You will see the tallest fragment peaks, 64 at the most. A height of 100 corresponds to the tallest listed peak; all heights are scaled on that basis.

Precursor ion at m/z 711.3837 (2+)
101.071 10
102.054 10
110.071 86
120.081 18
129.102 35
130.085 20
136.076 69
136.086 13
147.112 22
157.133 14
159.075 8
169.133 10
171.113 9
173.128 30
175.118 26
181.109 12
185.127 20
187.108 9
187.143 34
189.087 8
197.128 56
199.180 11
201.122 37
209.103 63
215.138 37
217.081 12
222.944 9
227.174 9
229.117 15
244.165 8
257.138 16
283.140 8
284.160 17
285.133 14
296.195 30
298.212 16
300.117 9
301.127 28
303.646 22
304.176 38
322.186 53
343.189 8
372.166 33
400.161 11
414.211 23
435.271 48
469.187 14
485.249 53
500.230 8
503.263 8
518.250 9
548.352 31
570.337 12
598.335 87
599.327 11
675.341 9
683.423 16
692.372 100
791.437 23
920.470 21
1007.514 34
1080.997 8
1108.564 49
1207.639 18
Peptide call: ITVTSEVPFSK[Carboxymethyl]R [more likely than not]
Annotation:
101.071 10 ?
102.054 10 imm(E)
110.071 86 ?
120.081 18 imm(F)
129.102 35 ?
130.085 20 ?
136.076 69 ?
136.086 13 ?
147.112 22 ?
157.133 14 ?
159.075 8 ?
169.133 10 ?
171.113 9 ?
173.128 30 ?
175.118 26 y(1)
181.109 12 ?
185.127 20 ?
187.108 9 ?
187.143 34 a(2)
189.087 8 ?
197.128 56 b(2)-H2O
199.180 11 ?
201.122 37 ?
209.103 63 ?
215.138 37 b(2)
217.081 12 ?
222.944 9 ?
227.174 9 ?
229.117 15 ?
244.165 8 ?
257.138 16 ?
283.140 8 ?
284.160 17 ?
285.133 14 ?
296.195 30 b(3)-H2O
298.212 16 ?
300.117 9 ?
301.127 28 ?
303.646 22 ?
304.176 38 ?
322.186 53 ?
343.189 8 ?
372.166 33 ?
400.161 11 ?
414.211 23 ?
435.271 48 ?
469.187 14 ?
485.249 53 ?
500.230 8 ?
503.263 8 ?
518.250 9 ?
548.352 31 ?
570.337 12 ?
598.335 87 ?
599.327 11 ?
675.341 9 y(5)-NH3
683.423 16 ?
692.372 100 y(5)
791.437 23 y(6)
920.470 21 y(7)
1007.514 34 y(8)
1080.997 8 ?
1108.564 49 y(9)
1207.639 18 y(10)

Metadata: Organisms in this study: Caenorhabditis elegans and Homo sapiens. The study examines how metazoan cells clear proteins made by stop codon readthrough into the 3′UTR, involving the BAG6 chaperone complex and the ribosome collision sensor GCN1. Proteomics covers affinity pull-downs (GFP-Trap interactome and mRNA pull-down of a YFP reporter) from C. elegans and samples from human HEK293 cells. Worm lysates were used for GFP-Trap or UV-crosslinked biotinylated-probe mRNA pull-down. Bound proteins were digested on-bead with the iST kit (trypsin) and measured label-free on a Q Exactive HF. The enzyme used for digestion was trypsin. Note that the data were acquired on Q Exactive HF with HCD fragmentation.